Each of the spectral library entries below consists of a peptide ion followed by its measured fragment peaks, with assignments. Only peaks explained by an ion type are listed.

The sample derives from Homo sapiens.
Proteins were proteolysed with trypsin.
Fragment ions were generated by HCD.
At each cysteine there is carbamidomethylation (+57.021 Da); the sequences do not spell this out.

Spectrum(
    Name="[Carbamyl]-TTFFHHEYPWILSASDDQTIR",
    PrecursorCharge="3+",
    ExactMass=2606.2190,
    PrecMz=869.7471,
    mass_to_charge=[228.097, 256.144, 284.139, 397.223, 472.205, 517.309, 553.736, 602.264, 632.336, 677.302, 695.303, 747.363, 751.384, 751.845, 808.388, 814.359, 834.393, 842.898, 905.430, 943.405, 974.454, 992.462, 1087.533, 1105.547, 1218.630, 1389.599, 1404.713],
    rel=[4, 17, 23, 13, 5, 14, 28, 27, 14, 5, 61, 15, 5, 31, 6, 6, 50, 8, 41, 15, 7, 100, 6, 74, 18, 11, 4],
    annotation=["b2-18", "PW-28 internal", "PW internal", "PWI internal", "b7^2", "y4", "b8^2", "b9^2", "y5", "b5", "b10^2", "y6", "y13^2", "b11^2", "b12^2", "b6", "y7", "b13-18^2", "y8", "b7", "y9-18", "y9", "y10-18", "y10", "y11", "b10", "y12"]
)
P(correct): 0.99